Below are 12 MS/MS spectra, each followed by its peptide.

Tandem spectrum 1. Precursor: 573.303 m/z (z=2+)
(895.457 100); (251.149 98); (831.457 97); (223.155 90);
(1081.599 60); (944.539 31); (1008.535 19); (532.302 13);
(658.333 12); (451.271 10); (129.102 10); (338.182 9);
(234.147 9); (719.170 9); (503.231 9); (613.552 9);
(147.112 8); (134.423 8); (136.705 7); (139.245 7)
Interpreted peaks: y1 (147.112), y2 (234.147), y8 (895.457), y9 (1008.535), b2 (251.149), b3 (338.182), b4 (451.271), y1-H2O (129.102), y8-CH4SO (831.457), y9-CH4SO (944.539), a2 (223.155)
Putative peptide: HLSLLSNM[Oxidation]SK
P(correct): 0.99
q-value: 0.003 | Protein: Transcription factor 25-like isoform X1 (LOC113493960, A0A7E5VHL8) | Stretches of unproven order: L5-M8

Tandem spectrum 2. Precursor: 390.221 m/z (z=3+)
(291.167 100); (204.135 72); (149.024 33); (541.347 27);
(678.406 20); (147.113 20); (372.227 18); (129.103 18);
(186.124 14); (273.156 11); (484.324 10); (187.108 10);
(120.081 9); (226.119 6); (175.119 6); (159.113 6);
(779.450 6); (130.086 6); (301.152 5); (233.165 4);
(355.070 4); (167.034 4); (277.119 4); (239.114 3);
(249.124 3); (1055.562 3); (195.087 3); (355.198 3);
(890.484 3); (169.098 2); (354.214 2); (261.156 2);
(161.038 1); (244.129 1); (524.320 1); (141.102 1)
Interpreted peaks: y1 (175.119), y4 (484.324), y5 (541.347), y6 (678.406), y7 (779.450), y9 (1055.562), b2 (261.156), y5-NH3 (524.320), y8-H2O (890.484), a2 (233.165), F immonium (120.081)
Putative peptide: LFETHGPIVR
P(correct): 0.99
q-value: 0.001 | Stretches of unproven order: P7-V9

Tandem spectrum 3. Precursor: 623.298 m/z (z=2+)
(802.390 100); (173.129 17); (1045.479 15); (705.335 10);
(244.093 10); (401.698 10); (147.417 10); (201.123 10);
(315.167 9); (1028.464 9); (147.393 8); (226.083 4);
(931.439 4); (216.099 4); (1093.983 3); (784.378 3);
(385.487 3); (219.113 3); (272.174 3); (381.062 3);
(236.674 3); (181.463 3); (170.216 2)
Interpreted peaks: y2 (272.174), y6 (705.335), y7 (802.390), y7^2+ (401.698), y8 (931.439), y9 (1045.479), b2 (201.123), b3 (315.167), y7-H2O (784.378), y9-NH3 (1028.464), a2 (173.129), int(NE-CO) (216.099), int(NE-H2O) (226.083), int(NE) (244.093)
Putative peptide: SLNEPTSMNPR
P(correct): 0.99
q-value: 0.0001 | Protein: Mediator of DNA damage checkpoint protein 1 (LOC113503656, A0A7E5WL66) | Stretches of unproven order: S1-L2, T6-N9, P10-R11

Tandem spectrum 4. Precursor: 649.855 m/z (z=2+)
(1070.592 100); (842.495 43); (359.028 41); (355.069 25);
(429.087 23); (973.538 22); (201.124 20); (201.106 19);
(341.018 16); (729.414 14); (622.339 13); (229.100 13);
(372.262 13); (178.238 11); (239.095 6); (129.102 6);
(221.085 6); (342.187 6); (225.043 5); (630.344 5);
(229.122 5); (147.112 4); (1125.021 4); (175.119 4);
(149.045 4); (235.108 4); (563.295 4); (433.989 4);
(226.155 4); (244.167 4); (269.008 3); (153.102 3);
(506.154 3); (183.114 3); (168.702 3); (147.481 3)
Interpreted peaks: y1 (147.112), y3 (372.262), y5 (630.344), y6 (729.414), y7 (842.495), y8 (973.538), y9 (1070.592), b2 (229.122), y1-H2O (129.102), a2 (201.124), int(PM-CO) (201.106), int(PK) (226.155), int(PM) (229.100), int(PML) (342.187)
Putative peptide: EVPMLVEEPKK
P(correct): 0.98
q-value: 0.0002 | Protein: Uncharacterized protein LOC113501910 isoform X1 (LOC113501910, A0A7E5WED3) | Stretches of unproven order: E1-V2, P9-K10

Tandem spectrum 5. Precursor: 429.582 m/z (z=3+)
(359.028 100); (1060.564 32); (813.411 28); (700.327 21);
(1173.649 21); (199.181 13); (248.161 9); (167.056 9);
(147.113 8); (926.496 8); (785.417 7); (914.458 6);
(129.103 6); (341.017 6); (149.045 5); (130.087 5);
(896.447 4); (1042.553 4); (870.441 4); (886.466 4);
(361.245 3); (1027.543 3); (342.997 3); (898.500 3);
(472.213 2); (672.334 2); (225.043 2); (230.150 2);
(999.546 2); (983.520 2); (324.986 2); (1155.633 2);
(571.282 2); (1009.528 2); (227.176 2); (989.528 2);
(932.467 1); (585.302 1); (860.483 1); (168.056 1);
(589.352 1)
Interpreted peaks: y1 (147.113), y2 (248.161), y3 (361.245), y5 (589.352), y7 (860.483), y8 (989.528), y9 (1060.564), y10 (1173.649), b2 (227.176), b8 (926.496), y1-H2O (129.103), y1-NH3 (130.087), y2-H2O (230.150), y9-H2O (1042.553), y10-H2O (1155.633), a2 (199.181), a8 (898.500), int(AERD) (472.213)
Putative peptide: IIAERDVELTK
P(correct): 0.99
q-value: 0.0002 | Stretches of unproven order: R5-D6, V7-E8

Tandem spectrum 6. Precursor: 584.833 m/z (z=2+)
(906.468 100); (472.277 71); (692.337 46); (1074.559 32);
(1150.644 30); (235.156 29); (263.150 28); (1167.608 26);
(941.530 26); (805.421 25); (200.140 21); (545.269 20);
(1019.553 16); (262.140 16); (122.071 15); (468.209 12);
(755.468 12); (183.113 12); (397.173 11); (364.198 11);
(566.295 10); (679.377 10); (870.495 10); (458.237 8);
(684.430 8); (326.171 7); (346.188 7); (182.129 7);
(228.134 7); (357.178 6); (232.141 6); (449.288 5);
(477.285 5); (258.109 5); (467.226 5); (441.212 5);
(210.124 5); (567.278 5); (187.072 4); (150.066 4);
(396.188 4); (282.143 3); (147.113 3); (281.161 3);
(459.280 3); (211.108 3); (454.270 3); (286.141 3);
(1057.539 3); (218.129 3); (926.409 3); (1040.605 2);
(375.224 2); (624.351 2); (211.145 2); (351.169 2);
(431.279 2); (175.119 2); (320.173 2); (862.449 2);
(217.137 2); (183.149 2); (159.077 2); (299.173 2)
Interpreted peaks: y1 (147.113), y2 (262.140), y3 (375.224), y4 (472.277), y6 (684.430), y7 (755.468), y8 (870.495), y9 (941.530), y10 (1040.605), b2 (228.134), b3 (299.173), y4-H2O (454.270), b2-H2O (210.124), b2-NH3 (211.108), b3-H2O (281.161), b3-NH3 (282.143), b4-H2O (396.188), b4-NH3 (397.173), b5-H2O (467.226), b5-NH3 (468.209), b6-H2O (566.295), b6-NH3 (567.278), b7-H2O (679.377), a2 (200.140), int(ADA) (258.109), int(VAD) (286.141), int(PID) (326.171), int(VADA) (357.178)
Putative peptide: QVADAVIPIDK
P(correct): 0.99
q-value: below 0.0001 | Protein: Uncharacterized protein C19orf47 (LOC113496672, A0A7E5VU20) | Stretches of unproven order: V6-I7

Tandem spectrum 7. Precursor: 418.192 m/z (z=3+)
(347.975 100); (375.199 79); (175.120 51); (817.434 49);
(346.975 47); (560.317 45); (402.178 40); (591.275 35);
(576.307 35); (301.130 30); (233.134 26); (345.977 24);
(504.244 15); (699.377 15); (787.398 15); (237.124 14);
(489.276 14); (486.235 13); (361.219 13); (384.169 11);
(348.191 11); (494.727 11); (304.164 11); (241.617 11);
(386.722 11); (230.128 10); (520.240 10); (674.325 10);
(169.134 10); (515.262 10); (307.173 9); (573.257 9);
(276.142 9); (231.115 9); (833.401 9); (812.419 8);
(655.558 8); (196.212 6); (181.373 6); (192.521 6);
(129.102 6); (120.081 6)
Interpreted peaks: y1 (175.120), y2 (304.164), y3 (375.199), y4 (504.244), y5 (591.275), y8^2+ (494.727), b3 (402.178), b4 (515.262), y4-H2O (486.235), y5-H2O (573.257), y7-CH4SO (787.398), b3-H2O (384.169), a2 (237.124)
Putative peptide: TYHIM[Oxidation]SEAER
P(correct): 0.99
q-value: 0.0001 | Stretches of unproven order: T1-Y2

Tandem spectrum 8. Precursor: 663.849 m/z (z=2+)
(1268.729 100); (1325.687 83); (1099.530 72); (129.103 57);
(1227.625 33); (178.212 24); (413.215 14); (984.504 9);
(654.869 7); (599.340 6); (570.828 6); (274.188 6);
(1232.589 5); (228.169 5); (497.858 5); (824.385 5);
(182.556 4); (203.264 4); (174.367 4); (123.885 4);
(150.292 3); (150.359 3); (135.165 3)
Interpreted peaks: y3 (413.215), y8 (984.504), y9 (1099.530), y10 (1227.625), b2 (228.169), y1-H2O (129.103)
Putative peptide: VKDDIETLHEK
P(correct): 0.90
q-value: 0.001 | Stretches of unproven order: D4-L8, H9-K11

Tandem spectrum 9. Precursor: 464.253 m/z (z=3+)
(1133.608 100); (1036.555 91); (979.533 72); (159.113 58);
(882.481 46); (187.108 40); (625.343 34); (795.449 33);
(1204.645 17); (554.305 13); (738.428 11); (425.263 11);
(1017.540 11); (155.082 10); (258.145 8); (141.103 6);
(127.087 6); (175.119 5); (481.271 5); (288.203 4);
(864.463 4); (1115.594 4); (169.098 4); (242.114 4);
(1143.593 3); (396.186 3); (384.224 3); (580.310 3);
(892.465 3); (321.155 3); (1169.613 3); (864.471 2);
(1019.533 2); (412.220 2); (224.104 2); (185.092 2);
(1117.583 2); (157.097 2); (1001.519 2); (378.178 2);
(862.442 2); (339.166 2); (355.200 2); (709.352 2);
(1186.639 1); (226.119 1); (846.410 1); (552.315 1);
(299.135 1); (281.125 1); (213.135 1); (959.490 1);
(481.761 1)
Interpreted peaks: y1 (175.119), y2 (288.203), y3 (425.263), y3^2+ (213.135), y4 (554.305), y5 (625.343), y6 (738.428), y7 (795.449), y8 (882.481), y9 (979.533), y10 (1036.555), y11 (1133.608), y12 (1204.645), b2 (187.108), b3 (258.145), b4 (355.200), b5 (412.220), y8-H2O (864.471), y9-NH3^2+ (481.761), y10-NH3 (1019.533), y11-H2O (1115.594), y12-H2O (1186.639), b2-H2O (169.098), a2 (159.113), a5 (384.224), int(PG-CO) (127.087), int(PG) (155.082), int(PS-CO) (157.097), int(PS) (185.092), int(GPS-H2O) (224.104), int(APG) (226.119), int(GPS) (242.114), int(GPSG) (299.135), int(PGPS) (339.166), int(PGPSG) (396.186)
Putative peptide: SVAPGPSGLAEHLR
P(correct): 0.99
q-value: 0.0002 | Protein: Coatomer subunit alpha (LOC113495443, A0A7E5VNQ1) | Stretches of unproven order: S1-V2

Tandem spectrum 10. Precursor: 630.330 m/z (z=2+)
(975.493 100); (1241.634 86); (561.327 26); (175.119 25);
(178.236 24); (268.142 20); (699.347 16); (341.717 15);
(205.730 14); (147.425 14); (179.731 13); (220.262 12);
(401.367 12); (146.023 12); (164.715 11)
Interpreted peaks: y1 (175.119), y4 (561.327), y8 (975.493), b6 (699.347), b2-NH3 (268.142)
Putative peptide: QRPTTDIIC[Carbamidomethyl]R
P(correct): 0.90
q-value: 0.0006 | Protein: Zinc finger CCCH domain-containing protein 15 (LOC113498043, A0A7E5VZH7) | Stretches of unproven order: Q1-R2, P3-D6, I7-C9

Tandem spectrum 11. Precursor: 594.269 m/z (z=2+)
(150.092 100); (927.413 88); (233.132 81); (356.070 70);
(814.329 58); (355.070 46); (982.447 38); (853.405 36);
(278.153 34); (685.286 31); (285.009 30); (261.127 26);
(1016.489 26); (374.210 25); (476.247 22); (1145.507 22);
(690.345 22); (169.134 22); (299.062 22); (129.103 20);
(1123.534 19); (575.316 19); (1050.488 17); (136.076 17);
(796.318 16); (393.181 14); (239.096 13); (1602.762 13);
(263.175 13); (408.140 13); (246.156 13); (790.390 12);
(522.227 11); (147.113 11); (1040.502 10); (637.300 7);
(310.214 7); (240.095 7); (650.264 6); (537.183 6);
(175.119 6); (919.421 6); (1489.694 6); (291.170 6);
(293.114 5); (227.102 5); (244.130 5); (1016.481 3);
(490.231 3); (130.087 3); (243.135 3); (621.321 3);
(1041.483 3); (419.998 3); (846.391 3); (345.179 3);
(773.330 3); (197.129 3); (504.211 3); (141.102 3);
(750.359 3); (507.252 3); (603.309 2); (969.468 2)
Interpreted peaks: y1 (147.113), y2 (278.153), y3 (393.181), y4 (522.227), y5 (685.286), y6 (814.329), y7 (927.413), y8 (1040.502), b2 (261.127), b3 (374.210), y1-H2O (129.103), y1-NH3 (130.087), y4-H2O (504.211), y6-H2O (796.318), b2-CH4SO (197.129), b3-CH4SO (310.214), b7-CH4SO (846.391), a2 (233.132), int(YED) (408.140), int(EYED) (537.183), Y immonium (136.076)
Putative peptide: M[Oxidation]LIEYEDMK
P(correct): 0.99
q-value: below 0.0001 | Stretches of unproven order: none

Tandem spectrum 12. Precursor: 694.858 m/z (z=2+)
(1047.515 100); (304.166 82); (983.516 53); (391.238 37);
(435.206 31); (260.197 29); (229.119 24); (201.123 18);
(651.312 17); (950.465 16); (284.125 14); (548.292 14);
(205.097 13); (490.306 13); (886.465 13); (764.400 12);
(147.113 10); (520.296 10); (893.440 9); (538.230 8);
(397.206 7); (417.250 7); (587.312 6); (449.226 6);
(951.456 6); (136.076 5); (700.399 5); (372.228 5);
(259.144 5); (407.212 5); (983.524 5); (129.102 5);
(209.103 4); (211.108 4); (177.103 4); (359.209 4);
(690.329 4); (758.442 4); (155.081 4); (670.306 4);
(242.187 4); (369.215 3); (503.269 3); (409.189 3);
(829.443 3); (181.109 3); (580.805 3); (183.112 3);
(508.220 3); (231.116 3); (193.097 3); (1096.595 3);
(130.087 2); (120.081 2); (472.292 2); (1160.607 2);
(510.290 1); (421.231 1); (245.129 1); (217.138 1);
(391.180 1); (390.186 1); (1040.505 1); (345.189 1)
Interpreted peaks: y3 (409.189), y4 (538.230), y5 (651.312), y6 (764.400), y7 (893.440), y8 (950.465), y9 (1047.515), y10 (1160.607), y10^2+ (580.805), b2 (229.119), y3-CH4SO (345.189), y3-H2O (391.180), y5-CH4SO (587.312), y6-CH4SO (700.399), y7-CH4SO (829.443), y8-CH4SO (886.465), y9-CH4SO (983.516), y10-CH4SO (1096.595), b2-H2O (211.108), a2 (201.123), int(PGE) (284.125), int(LPGE) (397.206), int(PGEII) (510.290)
Putative peptide: EVLPGEIIEM[Oxidation]SR
P(correct): 0.99
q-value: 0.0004 | Stretches of unproven order: E1-V2, M10-R12

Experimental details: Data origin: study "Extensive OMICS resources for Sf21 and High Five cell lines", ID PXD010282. The study covers Spodoptera frugiperda and Trichoplusia ni. Peptides were produced with trypsin as the protease. These are deconvoluted peaks, so an ion of higher charge, the precursor included, can appear at its 1+ m/z.